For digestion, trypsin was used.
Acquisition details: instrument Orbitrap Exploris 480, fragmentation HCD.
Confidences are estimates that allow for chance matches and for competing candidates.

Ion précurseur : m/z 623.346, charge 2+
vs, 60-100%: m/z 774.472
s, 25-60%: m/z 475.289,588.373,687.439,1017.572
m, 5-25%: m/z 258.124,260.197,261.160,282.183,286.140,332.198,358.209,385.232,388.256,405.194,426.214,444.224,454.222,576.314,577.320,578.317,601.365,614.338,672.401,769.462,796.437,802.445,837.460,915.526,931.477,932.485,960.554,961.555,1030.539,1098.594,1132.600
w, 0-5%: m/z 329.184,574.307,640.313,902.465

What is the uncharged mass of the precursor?
1244.677 Da = 2 × (m/z − 1.00728).

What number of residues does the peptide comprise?
Peptide length = 11 residues.

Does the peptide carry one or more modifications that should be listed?
No, none to report.

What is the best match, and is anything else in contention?
LDGWSVLSQLK
Confidence in the match: near certain

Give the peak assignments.
260.20: y2
286.14: b3
329.18: internal-LSQ
388.26: y3
475.29: y4
588.37: y5
614.34: precursor-H2O++
640.31: b6-H2O
687.44: y6
774.47: y7
960.55: y8
961.56: y8 isotope
1017.57: y9
1132.60: y10
Probably mixed in: KIPLTMLDGEPAAELLR, 3+, precursor 623.02. Ions: y5 601.37, y6 672.40, y7 769.46, b10 1098.59